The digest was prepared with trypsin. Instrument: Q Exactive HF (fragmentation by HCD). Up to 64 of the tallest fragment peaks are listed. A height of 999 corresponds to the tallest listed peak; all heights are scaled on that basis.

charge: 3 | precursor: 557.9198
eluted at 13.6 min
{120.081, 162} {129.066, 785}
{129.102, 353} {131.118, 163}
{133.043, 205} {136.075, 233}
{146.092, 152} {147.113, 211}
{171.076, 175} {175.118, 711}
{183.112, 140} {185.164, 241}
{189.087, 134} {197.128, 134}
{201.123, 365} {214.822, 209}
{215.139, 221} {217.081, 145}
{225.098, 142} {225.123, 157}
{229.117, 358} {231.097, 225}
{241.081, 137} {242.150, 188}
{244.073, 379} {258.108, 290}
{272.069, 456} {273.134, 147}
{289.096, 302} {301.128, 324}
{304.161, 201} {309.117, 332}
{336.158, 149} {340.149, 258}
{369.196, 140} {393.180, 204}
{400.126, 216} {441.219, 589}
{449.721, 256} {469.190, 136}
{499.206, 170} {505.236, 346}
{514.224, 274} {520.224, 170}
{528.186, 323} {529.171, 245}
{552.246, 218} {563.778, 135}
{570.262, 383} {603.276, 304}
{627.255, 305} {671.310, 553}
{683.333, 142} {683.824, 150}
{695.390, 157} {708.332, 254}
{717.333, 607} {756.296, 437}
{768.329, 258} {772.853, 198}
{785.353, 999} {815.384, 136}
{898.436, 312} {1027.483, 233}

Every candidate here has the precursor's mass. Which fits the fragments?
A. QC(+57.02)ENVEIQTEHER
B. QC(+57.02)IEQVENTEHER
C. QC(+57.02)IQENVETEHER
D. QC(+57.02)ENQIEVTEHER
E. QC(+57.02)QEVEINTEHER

QC(+57.02)QEVEINTEHER, labeled E. Matched ions (b and y): 7 for A, 9 for B, 7 for C, 7 for D and 13 for E.

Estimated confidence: 99%
Matched peaks:
- C(cam) immonium, 133.043
- y1, 175.118
- internal EV-CO, 201.123
- internal EV, 229.117
- internal TE, 231.097
- internal QE, 258.108
- b2-NH3, 272.069
- b2, 289.096
- y2, 304.161
- y5^2+, 336.158
- y6^2+, 393.180
- b3-NH3, 400.126
- y3, 441.219
- y7^2+, 449.721
- y8-H2O^2+, 505.236
- b4-H2O, 528.186
- b4-NH3, 529.171
- precursor-NH3^3+, 552.246
- y9^2+, 563.778
- y4, 570.262
- b5-H2O, 627.255
- y5, 671.310
- b6-H2O, 756.296
- y6-NH3, 768.329
- y6, 785.353
- y7, 898.436
- y8, 1027.483